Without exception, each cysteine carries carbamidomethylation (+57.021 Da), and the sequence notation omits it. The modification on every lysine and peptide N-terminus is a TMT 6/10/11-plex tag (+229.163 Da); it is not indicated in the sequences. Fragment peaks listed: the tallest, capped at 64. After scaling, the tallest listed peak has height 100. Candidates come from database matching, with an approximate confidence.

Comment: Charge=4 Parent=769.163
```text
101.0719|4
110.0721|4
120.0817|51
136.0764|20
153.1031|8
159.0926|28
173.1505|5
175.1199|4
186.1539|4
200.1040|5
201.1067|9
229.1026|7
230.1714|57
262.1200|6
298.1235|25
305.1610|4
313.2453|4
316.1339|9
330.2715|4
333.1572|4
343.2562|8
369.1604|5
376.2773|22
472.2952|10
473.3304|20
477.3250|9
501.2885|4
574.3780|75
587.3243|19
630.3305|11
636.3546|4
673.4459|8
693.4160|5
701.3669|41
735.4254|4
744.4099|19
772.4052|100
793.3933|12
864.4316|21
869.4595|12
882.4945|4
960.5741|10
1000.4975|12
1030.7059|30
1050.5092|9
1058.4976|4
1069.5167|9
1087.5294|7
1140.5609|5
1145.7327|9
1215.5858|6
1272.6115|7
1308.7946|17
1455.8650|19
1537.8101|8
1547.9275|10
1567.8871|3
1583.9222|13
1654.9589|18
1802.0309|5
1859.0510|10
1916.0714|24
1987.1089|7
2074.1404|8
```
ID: LEDNAPMSAGGFAQFYDKVPTK
Match confidence: almost certain, 99%
Other possibilities: none
Chemical formula: C131[13C]12H220N29[15N]3O40S | Calculated monoisotopic mass: 3072.6199 Da | Species: Cupriavidus necator | Neutral mass: 3072.623 Da | Order not shown by the fragments: none
Identified fragments:
- 772.4052: b_5
- 574.3780: y_3
- 230.1714: cleaved tag
- 120.0817: F immonium
- 701.3669: b_4
- 1030.7059: y_5
- 298.1235: int(PMS-H2O)
- 1916.0714: y_13
- 376.2773: y_1
- 136.0764: Y immonium
- 1455.8650: y_8
- 744.4099: a_5
- 587.3243: b_3
- 1654.9589: y_10
- 1308.7946: y_7
- 1583.9222: y_9
- 869.4595: b_6
- 1000.4975: b_7
- 1859.0510: y_12
- 472.2952: b_2
- 201.1067: int(PM-CO)
- 1069.5167: b_8-H2O
- 1145.7327: y_6
- 477.3250: y_2
- 316.1339: int(PMS)
- 2074.1404: y_15
- 343.2562: b_1
- 673.4459: y_4
- 1272.6115: b_11
- 1987.1089: y_14
- 229.1026: int(PM)
- 1087.5294: b_8
- 1215.5858: b_10
- 262.1200: int(GGF)
- 1140.5609: b_9-H2O
- 1802.0309: y_11
- 200.1040: int(AQ)
- 636.3546: int(YDK)
- 735.4254: int(YDKV)
- 333.1572: int(AGGF)
- 101.0719: Q immonium

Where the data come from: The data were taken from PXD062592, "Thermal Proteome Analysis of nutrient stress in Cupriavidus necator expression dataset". In terms of species, the sample is from Cupriavidus necator H16. Sample details: strain: H16; material: cells. The digest was prepared with trypsin. MS used: Q Exactive. Fragments with a clear isotope pattern were recalculated as singly charged ions.